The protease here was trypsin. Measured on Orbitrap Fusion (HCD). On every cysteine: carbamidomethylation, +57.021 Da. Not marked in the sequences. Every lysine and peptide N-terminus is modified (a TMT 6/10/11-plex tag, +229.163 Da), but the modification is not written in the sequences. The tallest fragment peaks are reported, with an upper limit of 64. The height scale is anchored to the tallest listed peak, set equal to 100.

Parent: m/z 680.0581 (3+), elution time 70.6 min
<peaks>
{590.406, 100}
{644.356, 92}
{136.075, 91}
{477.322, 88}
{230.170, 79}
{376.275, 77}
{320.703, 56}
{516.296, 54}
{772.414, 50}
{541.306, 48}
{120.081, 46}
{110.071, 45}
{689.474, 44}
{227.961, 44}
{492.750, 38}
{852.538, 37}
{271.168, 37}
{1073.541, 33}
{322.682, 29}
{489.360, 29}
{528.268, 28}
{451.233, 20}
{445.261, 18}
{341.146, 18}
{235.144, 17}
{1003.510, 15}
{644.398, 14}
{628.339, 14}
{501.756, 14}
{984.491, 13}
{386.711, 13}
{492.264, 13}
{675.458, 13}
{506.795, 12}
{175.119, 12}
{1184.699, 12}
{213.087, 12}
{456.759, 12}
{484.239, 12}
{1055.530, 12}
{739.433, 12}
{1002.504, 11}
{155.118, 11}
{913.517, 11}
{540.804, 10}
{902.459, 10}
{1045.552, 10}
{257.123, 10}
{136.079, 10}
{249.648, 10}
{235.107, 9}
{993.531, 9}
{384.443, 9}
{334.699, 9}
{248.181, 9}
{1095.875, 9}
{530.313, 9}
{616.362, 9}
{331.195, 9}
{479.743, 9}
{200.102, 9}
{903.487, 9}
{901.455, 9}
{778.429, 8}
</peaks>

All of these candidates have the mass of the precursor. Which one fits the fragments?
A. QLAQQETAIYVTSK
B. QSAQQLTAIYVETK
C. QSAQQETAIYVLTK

C, which is QSAQQETAIYVLTK.

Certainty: high
Assignments: {"imm Y": 136.075, "internal AQ": 200.102, "intact tag": 230.170, "internal QQ": 257.123, "y1": 376.275, "b2": 445.261, "y2": 477.322, "b3": 516.296, "y3": 590.406, "a4": 616.362, "b4": 644.356, "y4": 689.474, "b5": 772.414, "y5": 852.538, "b6": 901.455, "b7-18": 984.491, "b7": 1002.504, "a8": 1045.552, "b8-18": 1055.530, "b8": 1073.541}